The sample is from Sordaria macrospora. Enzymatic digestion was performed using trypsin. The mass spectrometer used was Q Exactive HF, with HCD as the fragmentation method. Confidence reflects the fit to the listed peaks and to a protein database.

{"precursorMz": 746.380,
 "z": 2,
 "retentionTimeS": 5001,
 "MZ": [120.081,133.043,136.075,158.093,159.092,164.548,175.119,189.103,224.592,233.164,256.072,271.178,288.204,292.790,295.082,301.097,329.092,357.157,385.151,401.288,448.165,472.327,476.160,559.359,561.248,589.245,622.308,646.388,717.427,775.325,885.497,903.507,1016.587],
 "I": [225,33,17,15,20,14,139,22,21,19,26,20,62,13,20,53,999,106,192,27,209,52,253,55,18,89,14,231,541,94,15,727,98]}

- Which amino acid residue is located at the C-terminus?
  It is arginine (R).

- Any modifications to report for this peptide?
  Yes. Present: cyclisation to pyroglutamate on the N-terminus and carbamidomethylation on C3.

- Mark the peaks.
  {"b3": 329.09, "y8": 903.51, "y7": 717.43, "b4": 476.16, "y6": 646.39, "F immonium": 120.08, "a4": 448.17, "y1": 175.12, "y9": 1016.59, "b6": 775.33, "b5": 589.25, "y2": 288.20, "y5": 559.36, "a3": 301.10, "y4": 472.33, "C(cam) immonium": 133.04, "y3": 401.29, "y2-NH3": 271.18, "W immonium": 159.09, "a5": 561.25, "y1-NH3": 158.09, "y8-H2O": 885.50}

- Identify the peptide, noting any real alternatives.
  1) (-17.03)-QGC(+57.02)FLWASSAILR | 99%

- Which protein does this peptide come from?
  Importin N-terminal domain-containing protein (SMACR_00993, A0A8S8ZHG6), residues 714 to 726.